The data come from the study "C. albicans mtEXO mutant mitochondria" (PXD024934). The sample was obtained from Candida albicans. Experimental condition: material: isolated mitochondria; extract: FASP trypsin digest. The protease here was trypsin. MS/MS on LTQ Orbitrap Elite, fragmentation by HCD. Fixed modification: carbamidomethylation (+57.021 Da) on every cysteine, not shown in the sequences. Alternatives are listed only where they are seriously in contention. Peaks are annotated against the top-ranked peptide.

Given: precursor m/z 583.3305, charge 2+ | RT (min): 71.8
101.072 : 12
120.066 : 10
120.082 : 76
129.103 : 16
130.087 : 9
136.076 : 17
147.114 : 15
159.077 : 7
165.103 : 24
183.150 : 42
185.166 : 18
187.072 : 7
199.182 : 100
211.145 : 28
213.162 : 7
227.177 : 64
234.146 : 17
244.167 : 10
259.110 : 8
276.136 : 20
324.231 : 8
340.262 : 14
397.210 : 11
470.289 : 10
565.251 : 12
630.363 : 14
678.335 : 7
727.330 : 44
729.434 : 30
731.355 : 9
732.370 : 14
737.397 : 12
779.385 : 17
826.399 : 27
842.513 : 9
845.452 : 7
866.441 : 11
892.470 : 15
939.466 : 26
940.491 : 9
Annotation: 147.114 -> y1 +K; 234.146 -> y2 +S; 397.210 -> y3 +Y; 727.330 -> y7; 826.399 -> y8 +V; 227.177 -> b2 +LI; 340.262 -> b3 +L; 129.103 -> y1-H2O; 130.087 -> y1-NH3; 199.182 -> a2; 159.077 -> GT internal; 185.166 -> LV-CO internal; 213.162 -> LV internal; 136.076 -> imm(Y)
Shortlist:
1. LILVGGTDYSK, 99%
PTMs: none; Molecular formula: C53H88N12O17; Precursor error: +6.3 ppm; From protein: Glycerol-3-phosphate dehydrogenase (GUT2, A0A1D8PMP1); Protein positions: 479-489; Neutral mass: 1164.646 Da; Order not shown by the fragments: G5-D8
Looks chimeric with: LLPIVAQQGVK, charge 2, m/z 583.37; its peaks: 324.231 -> b3; 630.363 -> y6; 729.434 -> y7; 842.513 -> y8